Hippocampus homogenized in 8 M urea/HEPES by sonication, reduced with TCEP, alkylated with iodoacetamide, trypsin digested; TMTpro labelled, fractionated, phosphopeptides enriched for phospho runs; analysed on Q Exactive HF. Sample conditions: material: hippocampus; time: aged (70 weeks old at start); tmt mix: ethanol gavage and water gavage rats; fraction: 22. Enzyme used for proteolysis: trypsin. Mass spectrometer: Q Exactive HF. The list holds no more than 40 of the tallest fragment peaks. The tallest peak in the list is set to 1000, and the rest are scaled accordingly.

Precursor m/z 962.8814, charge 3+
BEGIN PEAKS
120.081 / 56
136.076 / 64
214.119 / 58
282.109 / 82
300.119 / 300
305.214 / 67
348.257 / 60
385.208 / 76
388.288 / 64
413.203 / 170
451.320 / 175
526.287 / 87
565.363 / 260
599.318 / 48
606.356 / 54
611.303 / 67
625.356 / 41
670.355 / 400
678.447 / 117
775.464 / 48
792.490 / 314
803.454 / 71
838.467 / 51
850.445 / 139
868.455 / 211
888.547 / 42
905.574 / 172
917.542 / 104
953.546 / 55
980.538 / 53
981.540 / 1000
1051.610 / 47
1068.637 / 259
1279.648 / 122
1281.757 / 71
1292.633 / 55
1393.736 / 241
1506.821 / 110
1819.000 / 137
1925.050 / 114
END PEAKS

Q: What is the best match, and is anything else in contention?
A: (+304.21)-M(+15.99)FAPTLPSDLLVNVYINLNK(+304.21)
Match confidence: 0.99

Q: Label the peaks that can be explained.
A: y1 451.320, y2 565.363, y3 678.447, y4 792.490, y5 905.574, y6 1068.637, y8 1281.757, y14 2+ 953.546, b2 599.318, b3 670.355, b5 868.455, b6 981.540, b10 1393.736, b11 1506.821, b14 1819.000, y4-NH3 775.464, y5-NH3 888.547, y6-NH3 1051.610, b3-CH4SO 606.356, b5-H2O 850.445, b6-CH4SO 917.542, int(VN) 214.119, int(PSD-H2O) 282.109, int(PSD) 300.119, int(LPSD) 413.203, int(PSDLL) 526.287, int(PTLPSD) 611.303, int(PSDLLV) 625.356, F immonium 120.081, Y immonium 136.076, tag ion 305.214